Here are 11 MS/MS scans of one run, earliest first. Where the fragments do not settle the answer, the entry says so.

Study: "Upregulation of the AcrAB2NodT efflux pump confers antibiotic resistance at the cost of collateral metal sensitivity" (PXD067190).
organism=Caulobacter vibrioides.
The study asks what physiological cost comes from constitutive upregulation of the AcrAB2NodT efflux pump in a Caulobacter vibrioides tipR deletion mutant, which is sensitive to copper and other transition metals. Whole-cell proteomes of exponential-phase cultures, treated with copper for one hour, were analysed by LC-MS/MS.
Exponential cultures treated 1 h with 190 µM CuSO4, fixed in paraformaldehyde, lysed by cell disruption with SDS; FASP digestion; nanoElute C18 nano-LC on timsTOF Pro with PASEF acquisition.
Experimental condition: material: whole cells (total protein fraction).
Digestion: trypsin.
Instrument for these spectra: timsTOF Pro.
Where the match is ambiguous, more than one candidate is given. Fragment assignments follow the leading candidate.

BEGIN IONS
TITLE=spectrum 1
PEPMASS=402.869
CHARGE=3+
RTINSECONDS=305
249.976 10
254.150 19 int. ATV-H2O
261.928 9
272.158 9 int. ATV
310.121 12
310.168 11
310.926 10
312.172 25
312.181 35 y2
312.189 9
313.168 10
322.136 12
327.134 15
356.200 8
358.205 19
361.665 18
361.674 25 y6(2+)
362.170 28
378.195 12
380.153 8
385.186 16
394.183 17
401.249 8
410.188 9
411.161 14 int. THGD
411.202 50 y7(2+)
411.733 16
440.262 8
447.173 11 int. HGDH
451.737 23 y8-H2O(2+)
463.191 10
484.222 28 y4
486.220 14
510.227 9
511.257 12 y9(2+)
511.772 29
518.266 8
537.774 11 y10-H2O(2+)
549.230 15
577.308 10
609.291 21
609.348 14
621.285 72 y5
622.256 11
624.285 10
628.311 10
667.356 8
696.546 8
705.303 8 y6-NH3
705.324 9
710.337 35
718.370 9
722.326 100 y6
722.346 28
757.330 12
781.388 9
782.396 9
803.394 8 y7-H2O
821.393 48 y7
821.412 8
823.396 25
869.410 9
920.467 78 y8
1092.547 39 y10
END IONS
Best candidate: GGATVVTHGDHR (secure, 99%)
Stretches of unproven order: G9-D10, H11-R12

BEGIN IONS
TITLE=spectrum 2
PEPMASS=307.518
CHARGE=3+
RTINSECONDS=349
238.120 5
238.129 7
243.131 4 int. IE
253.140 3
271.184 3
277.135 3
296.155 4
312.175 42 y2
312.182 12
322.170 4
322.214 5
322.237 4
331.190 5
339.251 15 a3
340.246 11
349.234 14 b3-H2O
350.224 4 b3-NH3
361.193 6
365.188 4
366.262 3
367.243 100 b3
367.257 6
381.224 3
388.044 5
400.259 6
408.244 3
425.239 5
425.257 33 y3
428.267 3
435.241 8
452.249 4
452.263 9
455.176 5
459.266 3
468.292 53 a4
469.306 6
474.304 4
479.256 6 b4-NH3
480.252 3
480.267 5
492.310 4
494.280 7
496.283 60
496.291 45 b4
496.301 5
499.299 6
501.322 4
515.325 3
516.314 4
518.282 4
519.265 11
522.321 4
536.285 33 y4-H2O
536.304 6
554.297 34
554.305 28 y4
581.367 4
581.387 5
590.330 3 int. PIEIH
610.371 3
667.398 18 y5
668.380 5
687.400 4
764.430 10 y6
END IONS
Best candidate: RPIEIHR (secure, 99%)
Stretches of unproven order: H6-R7

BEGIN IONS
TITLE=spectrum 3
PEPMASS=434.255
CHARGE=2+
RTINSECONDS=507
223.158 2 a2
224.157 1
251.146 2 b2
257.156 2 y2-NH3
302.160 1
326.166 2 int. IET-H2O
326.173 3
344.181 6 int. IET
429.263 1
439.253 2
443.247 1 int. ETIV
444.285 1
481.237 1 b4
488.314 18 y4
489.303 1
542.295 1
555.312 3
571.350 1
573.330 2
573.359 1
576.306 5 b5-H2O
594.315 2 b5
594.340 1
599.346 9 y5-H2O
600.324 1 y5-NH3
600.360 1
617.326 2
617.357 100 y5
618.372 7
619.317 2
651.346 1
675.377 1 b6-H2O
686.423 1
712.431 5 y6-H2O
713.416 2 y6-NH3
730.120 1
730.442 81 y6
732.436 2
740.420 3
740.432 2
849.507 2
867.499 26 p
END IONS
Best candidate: HIETIVR (secure, 99%)
Stretches of unproven order: V6-R7

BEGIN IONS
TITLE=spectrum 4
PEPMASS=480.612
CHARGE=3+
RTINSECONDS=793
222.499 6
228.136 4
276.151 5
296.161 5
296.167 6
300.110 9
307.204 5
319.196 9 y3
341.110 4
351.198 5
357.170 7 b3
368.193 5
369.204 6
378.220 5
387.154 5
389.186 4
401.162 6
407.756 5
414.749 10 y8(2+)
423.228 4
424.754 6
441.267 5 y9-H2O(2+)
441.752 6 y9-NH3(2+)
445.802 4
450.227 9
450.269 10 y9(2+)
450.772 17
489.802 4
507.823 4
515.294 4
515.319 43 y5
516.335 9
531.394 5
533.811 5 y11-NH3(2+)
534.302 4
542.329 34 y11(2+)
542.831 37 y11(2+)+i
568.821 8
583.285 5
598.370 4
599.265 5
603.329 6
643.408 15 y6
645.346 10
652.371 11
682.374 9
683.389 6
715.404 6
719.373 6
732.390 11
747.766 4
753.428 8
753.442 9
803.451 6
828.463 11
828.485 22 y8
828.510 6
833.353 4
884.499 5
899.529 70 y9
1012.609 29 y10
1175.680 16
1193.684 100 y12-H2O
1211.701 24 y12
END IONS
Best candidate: DLQAIAGQKPVATK (secure, 99%)
Stretches of unproven order: D1-L2, G7-Q8, P10-V11, A12-K14

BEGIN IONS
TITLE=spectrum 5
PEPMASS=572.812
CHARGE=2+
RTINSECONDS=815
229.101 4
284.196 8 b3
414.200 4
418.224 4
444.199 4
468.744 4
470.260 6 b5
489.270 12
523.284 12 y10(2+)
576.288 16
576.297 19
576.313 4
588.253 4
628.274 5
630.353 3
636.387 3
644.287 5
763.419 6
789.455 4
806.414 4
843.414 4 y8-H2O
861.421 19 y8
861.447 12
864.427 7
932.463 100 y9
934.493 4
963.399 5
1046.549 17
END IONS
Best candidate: VLADAGASVWR (probable, 85%)
Stretches of unproven order: D4-A5, G6-R11

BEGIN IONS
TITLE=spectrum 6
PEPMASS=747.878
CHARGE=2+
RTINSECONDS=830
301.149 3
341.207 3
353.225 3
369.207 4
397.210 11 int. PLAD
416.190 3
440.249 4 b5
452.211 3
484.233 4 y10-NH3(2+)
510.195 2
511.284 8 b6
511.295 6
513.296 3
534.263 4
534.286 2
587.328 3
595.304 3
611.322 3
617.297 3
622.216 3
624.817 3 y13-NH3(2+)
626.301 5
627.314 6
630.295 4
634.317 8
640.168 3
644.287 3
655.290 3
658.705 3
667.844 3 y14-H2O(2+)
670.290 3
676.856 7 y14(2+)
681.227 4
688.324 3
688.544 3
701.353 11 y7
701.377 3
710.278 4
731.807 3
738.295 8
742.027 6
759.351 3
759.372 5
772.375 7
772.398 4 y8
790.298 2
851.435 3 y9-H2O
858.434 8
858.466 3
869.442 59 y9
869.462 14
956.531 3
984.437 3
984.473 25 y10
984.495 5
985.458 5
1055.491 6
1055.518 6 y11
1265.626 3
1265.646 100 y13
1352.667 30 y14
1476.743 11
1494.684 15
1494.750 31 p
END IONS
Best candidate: AASPLADPAPAADTAR (probable, 90%)
Stretches of unproven order: P4-L5, P10-R16

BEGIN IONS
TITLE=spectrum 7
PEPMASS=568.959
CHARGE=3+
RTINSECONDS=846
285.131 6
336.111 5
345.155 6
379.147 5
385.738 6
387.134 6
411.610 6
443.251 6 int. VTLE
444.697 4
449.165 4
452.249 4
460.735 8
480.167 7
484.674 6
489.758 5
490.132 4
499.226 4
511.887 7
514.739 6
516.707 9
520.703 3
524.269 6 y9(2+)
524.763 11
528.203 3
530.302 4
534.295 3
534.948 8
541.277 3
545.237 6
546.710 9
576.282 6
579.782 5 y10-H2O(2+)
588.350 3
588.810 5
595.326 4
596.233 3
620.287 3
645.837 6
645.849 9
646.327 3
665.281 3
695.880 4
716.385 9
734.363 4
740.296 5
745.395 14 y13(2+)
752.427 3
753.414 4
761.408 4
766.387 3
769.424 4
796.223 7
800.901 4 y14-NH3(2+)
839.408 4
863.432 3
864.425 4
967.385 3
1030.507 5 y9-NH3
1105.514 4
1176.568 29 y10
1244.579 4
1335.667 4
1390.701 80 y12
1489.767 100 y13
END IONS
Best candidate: SQVTLEYDGNGRPLR (favoured, 80%)

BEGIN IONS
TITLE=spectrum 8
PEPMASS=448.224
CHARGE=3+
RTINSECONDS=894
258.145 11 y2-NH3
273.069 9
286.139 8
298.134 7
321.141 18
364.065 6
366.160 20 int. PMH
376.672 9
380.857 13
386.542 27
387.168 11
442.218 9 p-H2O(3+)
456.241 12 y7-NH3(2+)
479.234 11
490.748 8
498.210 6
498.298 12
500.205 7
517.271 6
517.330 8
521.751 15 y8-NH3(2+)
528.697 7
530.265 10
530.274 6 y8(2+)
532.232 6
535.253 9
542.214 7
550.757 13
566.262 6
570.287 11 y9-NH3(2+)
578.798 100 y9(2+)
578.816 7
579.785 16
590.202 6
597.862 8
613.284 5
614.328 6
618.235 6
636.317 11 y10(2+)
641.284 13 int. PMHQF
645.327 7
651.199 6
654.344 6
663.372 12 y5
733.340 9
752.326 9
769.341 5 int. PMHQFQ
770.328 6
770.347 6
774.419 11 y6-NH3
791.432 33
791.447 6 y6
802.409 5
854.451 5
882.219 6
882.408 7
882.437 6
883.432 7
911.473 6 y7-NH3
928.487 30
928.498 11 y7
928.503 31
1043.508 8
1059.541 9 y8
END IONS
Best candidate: ADPMHQFQIQK (secure, 99%)
Stretches of unproven order: F7-K11

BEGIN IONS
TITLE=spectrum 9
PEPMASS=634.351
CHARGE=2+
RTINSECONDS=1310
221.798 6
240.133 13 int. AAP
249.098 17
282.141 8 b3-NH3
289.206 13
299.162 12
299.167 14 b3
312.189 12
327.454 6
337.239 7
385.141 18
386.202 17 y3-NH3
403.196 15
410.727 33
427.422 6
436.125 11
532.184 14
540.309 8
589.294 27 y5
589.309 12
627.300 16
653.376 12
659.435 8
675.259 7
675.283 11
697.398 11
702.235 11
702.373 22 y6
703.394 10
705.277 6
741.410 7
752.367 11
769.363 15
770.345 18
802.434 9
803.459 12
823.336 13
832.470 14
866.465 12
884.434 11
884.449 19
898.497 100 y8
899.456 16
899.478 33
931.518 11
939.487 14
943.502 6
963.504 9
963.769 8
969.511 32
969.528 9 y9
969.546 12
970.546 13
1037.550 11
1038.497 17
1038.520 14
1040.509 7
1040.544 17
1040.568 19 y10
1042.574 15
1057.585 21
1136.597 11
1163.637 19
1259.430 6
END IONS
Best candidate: NLAAPVLEGDLR (probable, 90%)
Stretches of unproven order: N1-L2, P5-V6, E8-R12

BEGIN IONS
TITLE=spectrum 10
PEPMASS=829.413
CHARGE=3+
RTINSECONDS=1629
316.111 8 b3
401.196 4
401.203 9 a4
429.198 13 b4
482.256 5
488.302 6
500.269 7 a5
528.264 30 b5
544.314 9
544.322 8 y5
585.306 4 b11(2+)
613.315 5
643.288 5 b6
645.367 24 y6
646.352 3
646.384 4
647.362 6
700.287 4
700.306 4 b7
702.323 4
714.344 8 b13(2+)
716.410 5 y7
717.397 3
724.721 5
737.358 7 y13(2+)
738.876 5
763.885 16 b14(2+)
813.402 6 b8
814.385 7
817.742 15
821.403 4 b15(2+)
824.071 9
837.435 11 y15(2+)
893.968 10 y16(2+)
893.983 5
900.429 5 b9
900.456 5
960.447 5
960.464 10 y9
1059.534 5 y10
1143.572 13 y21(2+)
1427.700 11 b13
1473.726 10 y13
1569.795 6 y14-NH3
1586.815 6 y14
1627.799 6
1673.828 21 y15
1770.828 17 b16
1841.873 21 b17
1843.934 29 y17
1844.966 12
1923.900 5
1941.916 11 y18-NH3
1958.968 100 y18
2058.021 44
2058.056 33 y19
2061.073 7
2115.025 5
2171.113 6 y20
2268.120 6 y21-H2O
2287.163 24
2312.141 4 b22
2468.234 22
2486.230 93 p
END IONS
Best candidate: AEDLVDGLSIREEVDEATGIAQR (secure, 99%)
Stretches of unproven order: A1-E2, G19-Q22

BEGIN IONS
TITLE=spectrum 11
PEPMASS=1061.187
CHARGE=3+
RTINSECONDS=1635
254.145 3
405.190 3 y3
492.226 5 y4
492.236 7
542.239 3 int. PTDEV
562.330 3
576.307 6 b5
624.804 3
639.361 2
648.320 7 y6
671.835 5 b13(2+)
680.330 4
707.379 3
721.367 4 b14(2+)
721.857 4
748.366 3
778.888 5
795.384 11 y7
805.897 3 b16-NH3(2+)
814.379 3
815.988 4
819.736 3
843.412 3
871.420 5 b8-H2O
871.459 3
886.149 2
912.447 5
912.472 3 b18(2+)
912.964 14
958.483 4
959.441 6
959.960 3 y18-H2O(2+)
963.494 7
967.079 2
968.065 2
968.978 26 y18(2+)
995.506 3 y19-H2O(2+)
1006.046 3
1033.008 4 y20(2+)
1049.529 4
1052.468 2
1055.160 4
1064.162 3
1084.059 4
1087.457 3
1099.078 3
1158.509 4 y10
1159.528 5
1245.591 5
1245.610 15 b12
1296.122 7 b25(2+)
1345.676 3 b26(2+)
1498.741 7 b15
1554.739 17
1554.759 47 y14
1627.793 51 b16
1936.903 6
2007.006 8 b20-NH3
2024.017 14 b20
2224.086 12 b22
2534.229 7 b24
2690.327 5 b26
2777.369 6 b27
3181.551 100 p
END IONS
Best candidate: KATFQPTDEVGAPVGEPVTVAEYFGVSEEK (secure, 99%)
Stretches of unproven order: K1-Q5, P6-V10, G11-A12, P17-V18, T19-V20, A21-E22, E28-K30